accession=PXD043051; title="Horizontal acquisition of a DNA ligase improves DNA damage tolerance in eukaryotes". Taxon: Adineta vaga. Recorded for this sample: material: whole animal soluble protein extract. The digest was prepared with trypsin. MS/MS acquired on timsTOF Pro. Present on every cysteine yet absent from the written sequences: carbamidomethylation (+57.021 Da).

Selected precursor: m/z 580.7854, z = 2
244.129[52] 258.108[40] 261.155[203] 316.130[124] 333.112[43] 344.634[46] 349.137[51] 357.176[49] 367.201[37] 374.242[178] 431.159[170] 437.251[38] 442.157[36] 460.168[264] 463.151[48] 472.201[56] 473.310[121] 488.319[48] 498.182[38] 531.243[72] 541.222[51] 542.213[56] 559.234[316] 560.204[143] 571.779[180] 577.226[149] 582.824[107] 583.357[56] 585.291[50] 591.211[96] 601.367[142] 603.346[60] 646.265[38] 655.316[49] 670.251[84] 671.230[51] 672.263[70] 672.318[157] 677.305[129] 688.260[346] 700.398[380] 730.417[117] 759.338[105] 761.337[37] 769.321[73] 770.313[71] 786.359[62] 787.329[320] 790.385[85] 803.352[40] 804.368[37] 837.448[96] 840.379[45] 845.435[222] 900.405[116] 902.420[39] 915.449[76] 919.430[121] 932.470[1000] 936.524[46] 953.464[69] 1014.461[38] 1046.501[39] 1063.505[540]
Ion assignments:
m/z 261.155: y2
m/z 374.242: y3
m/z 473.310: y4
m/z 601.367: y5
m/z 730.417: y6
m/z 845.435: y7
m/z 932.470: y8
m/z 1063.505: y9
m/z 316.130: b3
m/z 431.159: b4
m/z 560.204: b5
m/z 688.260: b6
m/z 787.329: b7
m/z 900.405: b8
m/z 1014.461: b9
m/z 244.129: y2-NH3
m/z 915.449: y8-NH3
m/z 670.251: b6-H2O
m/z 671.230: b6-NH3
m/z 769.321: b7-H2O
m/z 770.313: b7-NH3
m/z 759.338: a7
m/z 571.779: precursor-H2O^2+
m/z 258.108: EQ internal
m/z 357.176: EQV internal
m/z 460.168: SDEQ internal
m/z 463.151: MSDE internal
m/z 472.201: DEQV internal
Ranked matches:
1) PMSDEQVLNK [99%]
Mods: none
Elemental formula: C48H81N13O18S
Monoisotopic mass: 1159.5543 Da
Backbone bonds with an ion: 9 of 9
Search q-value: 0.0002
Neutral mass: 1159.556 Da
Residues whose order the peaks leave open: none